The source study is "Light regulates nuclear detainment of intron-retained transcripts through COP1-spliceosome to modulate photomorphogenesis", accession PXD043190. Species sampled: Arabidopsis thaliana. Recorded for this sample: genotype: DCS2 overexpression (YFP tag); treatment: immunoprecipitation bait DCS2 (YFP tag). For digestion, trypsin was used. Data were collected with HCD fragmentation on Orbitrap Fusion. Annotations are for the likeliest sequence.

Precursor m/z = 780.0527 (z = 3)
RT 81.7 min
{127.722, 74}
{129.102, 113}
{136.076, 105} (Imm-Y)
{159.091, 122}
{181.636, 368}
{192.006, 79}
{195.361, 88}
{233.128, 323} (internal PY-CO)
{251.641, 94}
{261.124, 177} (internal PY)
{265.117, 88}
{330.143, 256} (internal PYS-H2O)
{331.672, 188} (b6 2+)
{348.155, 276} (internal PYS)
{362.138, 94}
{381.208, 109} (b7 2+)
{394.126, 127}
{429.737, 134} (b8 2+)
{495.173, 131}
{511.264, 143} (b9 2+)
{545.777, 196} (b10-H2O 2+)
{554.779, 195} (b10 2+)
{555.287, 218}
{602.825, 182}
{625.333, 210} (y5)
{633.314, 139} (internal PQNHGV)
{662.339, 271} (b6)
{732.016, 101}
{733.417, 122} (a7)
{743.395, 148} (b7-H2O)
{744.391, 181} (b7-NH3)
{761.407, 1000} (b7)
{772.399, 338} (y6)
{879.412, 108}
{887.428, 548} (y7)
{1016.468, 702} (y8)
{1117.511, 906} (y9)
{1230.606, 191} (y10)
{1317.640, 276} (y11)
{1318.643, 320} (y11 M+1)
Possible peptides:
1. KPQNHGVPYSLTEDFTSVYR (firm, 99%)
Molecular formula: C105H156N28O33
Bonds covered: 10 of 19
Precursor neutral mass: 2337.136 Da